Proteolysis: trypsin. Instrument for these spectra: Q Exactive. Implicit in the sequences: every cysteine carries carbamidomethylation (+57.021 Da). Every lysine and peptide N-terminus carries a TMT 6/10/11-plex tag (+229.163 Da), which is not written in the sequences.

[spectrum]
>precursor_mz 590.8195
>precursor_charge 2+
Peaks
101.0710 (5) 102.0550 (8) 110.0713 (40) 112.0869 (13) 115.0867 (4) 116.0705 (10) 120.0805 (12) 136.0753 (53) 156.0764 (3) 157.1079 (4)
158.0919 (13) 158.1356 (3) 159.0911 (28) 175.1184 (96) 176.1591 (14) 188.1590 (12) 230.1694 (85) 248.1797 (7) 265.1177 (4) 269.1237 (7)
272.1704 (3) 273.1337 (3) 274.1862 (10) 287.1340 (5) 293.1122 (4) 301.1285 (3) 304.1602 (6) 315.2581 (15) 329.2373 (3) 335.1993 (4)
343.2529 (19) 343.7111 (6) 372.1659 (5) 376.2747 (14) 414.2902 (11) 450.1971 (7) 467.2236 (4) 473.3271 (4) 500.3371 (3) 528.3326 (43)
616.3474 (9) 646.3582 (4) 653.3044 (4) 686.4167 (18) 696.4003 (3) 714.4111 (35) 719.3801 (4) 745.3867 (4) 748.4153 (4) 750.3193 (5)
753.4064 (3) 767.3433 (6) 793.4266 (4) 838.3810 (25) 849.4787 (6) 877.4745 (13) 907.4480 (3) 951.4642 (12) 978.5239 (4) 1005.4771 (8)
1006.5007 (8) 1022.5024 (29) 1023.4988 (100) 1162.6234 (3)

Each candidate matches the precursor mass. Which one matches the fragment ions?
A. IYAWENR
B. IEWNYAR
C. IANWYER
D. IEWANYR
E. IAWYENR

Result: C, IANWYER. Number of matched b and y ions: 4 for A, 4 for B, 11 for C, 4 for D and 6 for E.

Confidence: very strong
Fragment assignments: 175.1184 = y1 | 230.1694 = tag ion | 136.0753 = imm Y | 528.3326 = b3 | 714.4111 = b4 | 159.0911 = imm W | 838.3810 = y6 | 343.2529 = b1 | 686.4167 = a4 | 315.2581 = a1 | 877.4745 = b5 | 112.0869 = imm R-NH3 | 158.0919 = y1-NH3 | 414.2902 = b2 | 102.0550 = imm E | 450.1971 = y3-NH3 | 849.4787 = a5 | 304.1602 = y2 | 767.3433 = y5 | 750.3193 = y5-NH3 | 287.1340 = y2-NH3 | 372.1659 = internal-ANW | 293.1122 = internal-YE | 653.3044 = y4 | 265.1177 = internal-YE-CO | 157.1079 = y1-H2O | 467.2236 = y3 | 301.1285 = internal-NW | 500.3371 = a3 | 696.4003 = b4-H2O | 273.1337 = internal-NW-CO